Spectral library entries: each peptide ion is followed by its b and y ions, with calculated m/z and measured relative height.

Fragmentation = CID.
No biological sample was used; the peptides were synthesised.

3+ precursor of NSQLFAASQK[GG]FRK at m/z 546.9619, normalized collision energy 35
202.082 | 6 [b2+]
225.645 | 1 [y3++]
330.141 | 8 [b3+]
410.743 | 1 [y5++]
443.225 | 8 [b4+]
454.259 | 5 [y6++]
489.778 | 9 [y7++]
525.296 | 17 [y8++]
590.293 | 2 [b5+]
598.830 | 100 [y9++]
655.372 | 67 [y10++]
661.330 | 2 [b6+]
719.402 | 72 [y11++]
746.886 | 3 [b12++]
762.918 | 14 [y12++]

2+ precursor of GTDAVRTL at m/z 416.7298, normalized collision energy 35
132.102 | 5 [y1+]
159.076 | 32 [b2+]
233.150 | 18 [y2+]
244.663 | 3 [y4++]
274.103 | 15 [b3+]
300.659 | 2 [b6++]
337.695 | 34 [y6++]
345.140 | 64 [b4+]
351.182 | 1 [b7++]
388.219 | 13 [y7++]
389.251 | 72 [y3+]
444.209 | 37 [b5+]
488.319 | 84 [y4+]
559.356 | 29 [y5+]
600.310 | 22 [b6+]
674.383 | 100 [y6+]
701.358 | 13 [b7+]

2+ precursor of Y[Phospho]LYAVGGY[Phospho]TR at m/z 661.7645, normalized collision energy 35
276.167 | 2 [y2+]
357.121 | 10 [b2+]
366.657 | 2 [y6++]
483.708 | 8 [y8++]
519.196 | 4 [y3+]
520.184 | 24 [b3+]
540.250 | 3 [y9++]
576.218 | 10 [y4+]
591.221 | 31 [b4+]
633.239 | 100 [y5+]
690.290 | 59 [b5+]
732.308 | 30 [y6+]
747.311 | 6 [b6+]
803.345 | 21 [y7+]
804.333 | 13 [b7+]
966.408 | 12 [y8+]
1047.362 | 3 [b8+]
1079.492 | 1 [y9+]
1148.410 | 2 [b9+]

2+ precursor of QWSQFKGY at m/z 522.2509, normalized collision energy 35
182.081 | 14 [y1+]
239.103 | 7 [y2+]
315.145 | 3 [b2+]
365.182 | 4 [y6++]
367.198 | 14 [y3+]
402.177 | 1 [b3+]
431.714 | 20 [b7++]
514.266 | 100 [y4+]
642.325 | 4 [y5+]
729.357 | 13 [y6+]
805.399 | 1 [b6+]
862.421 | 13 [b7+]

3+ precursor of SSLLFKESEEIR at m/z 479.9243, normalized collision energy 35
175.071 | 17 [b2+]
273.648 | 3 [y4++]
288.203 | 28 [y2+]
317.164 | 48 [y5++]
338.705 | 25 [b6++]
381.685 | 18 [y6++]
401.239 | 11 [b4+]
403.226 | 55 [b7++]
417.246 | 58 [y3+]
446.742 | 88 [b8++]
511.264 | 42 [b9++]
519.267 | 2 [y8++]
546.288 | 39 [y4+]
548.308 | 6 [b5+]
575.809 | 32 [y9++]
632.351 | 22 [y10++]
633.320 | 100 [y5+]
675.867 | 3 [y11++]
676.403 | 46 [b6+]
762.363 | 25 [y6+]
805.445 | 34 [b7+]
892.477 | 6 [b8+]
1150.563 | 1 [b10+]

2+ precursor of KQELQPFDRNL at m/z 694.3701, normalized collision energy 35
257.161 | 2 [b2+]
381.201 | 1 [y6++]
386.203 | 3 [b3+]
402.246 | 19 [y3+]
436.237 | 1 [b7++]
445.230 | 2 [y7++]
493.751 | 1 [b8++]
499.287 | 11 [b4+]
517.273 | 7 [y4+]
566.293 | 3 [y9++]
571.801 | 10 [b9++]
627.346 | 18 [b5+]
628.823 | 28 [b10++]
630.323 | 16 [y10++]
664.341 | 4 [y5+]
761.394 | 100 [y6+]
871.467 | 7 [b7+]
889.453 | 17 [y7+]
986.494 | 14 [b8+]
1002.537 | 16 [y8+]
1131.579 | 22 [y9+]
1259.638 | 13 [y10+]

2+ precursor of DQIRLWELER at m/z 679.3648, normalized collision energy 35
244.093 | 2 [b2+]
417.246 | 10 [y3+]
513.278 | 3 [b4+]
546.288 | 3 [y4+]
557.822 | 2 [y8++]
621.851 | 100 [y9++]
626.362 | 2 [b5+]
732.367 | 7 [y5+]
812.441 | 3 [b6+]
845.452 | 9 [y6+]
941.484 | 14 [b7+]
1054.568 | 5 [b8+]
1183.611 | 11 [b9+]

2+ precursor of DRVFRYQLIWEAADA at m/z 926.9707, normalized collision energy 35
539.793 | 1 [b8++]
596.335 | 2 [b9++]
689.375 | 2 [b10++]
753.896 | 8 [b11++]
775.362 | 1 [y7+]
789.415 | 3 [b12++]
824.933 | 22 [b13++]
869.457 | 17 [y14++]
882.447 | 100 [b14++]

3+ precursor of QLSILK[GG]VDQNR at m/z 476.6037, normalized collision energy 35
175.119 | 7 [y1+]
242.150 | 6 [b2+]
266.627 | 6 [y4++]
289.162 | 13 [y2+]
316.162 | 21 [y5++]
329.182 | 3 [b3+]
399.248 | 6 [b6++]
417.220 | 45 [y3+]
437.230 | 94 [y6++]
442.266 | 2 [b4+]
448.782 | 5 [b7++]
493.773 | 39 [y7++]
506.295 | 6 [b8++]
532.247 | 100 [y4+]
550.315 | 4 [y8++]
555.350 | 10 [b5+]
570.325 | 6 [b9++]
593.831 | 61 [y9++]
631.316 | 58 [y5+]
650.373 | 2 [y10++]
873.454 | 6 [y6+]

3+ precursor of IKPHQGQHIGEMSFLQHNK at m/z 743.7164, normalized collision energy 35
242.186 | 2 [b2+]
261.156 | 1 [y2+]
463.751 | 1 [b8++]
520.293 | 5 [b9++]
526.273 | 2 [y4+]
548.804 | 2 [b10++]
595.785 | 1 [y10++]
613.325 | 3 [b11++]
639.357 | 2 [y5+]
652.327 | 5 [y11++]
661.378 | 3 [b6+]
678.846 | 4 [b12++]
720.856 | 3 [y12++]
722.362 | 4 [b13++]
786.426 | 3 [y6+]
795.896 | 4 [b14++]
813.396 | 5 [y14++]
852.438 | 3 [b15++]
873.458 | 4 [y7+]
877.426 | 5 [y15++]
916.467 | 5 [b16++]
926.495 | 2 [b8+]
945.955 | 4 [y16++]
984.997 | 4 [b17++]
994.481 | 100 [y17++]
1004.498 | 2 [y8+]
1042.018 | 1 [b18++]
1096.601 | 4 [b10+]
1190.562 | 6 [y10+]
1303.646 | 1 [y11+]

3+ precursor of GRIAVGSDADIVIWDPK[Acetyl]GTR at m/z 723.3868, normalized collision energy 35
276.167 | 1 [y2+]
300.677 | 10 [y5++]
327.214 | 2 [b3+]
333.188 | 5 [y3+]
358.190 | 3 [y6++]
398.251 | 3 [b4+]
414.222 | 2 [b9++]
451.230 | 12 [y7++]
471.736 | 3 [b10++]
497.319 | 3 [b5+]
503.294 | 3 [y4+]
507.772 | 17 [y8++]
528.278 | 18 [b11++]
554.341 | 2 [b6+]
557.306 | 10 [y9++]
577.812 | 38 [b12++]
600.346 | 40 [y5+]
613.848 | 3 [y10++]
634.354 | 56 [b13++]
641.373 | 4 [b7+]
671.362 | 13 [y11++]
706.880 | 9 [y12++]
715.373 | 75 [y6+]
756.400 | 2 [b8+]
764.394 | 1 [y13++]
784.907 | 44 [b15++]
827.437 | 4 [b9+]
833.433 | 3 [b16++]
836.420 | 2 [y15++]
885.955 | 1 [y16++]
901.453 | 100 [y7+]
918.486 | 9 [b17++]
921.473 | 3 [y17++]
942.464 | 9 [b10+]
946.997 | 5 [b18++]
978.015 | 45 [y18++]
997.521 | 15 [b19++]
1014.537 | 34 [y8+]
1055.548 | 16 [b11+]
1056.066 | 5 [y19++]
1113.605 | 9 [y9+]
1154.616 | 24 [b12+]
1267.700 | 10 [b13+]
1568.807 | 5 [b15+]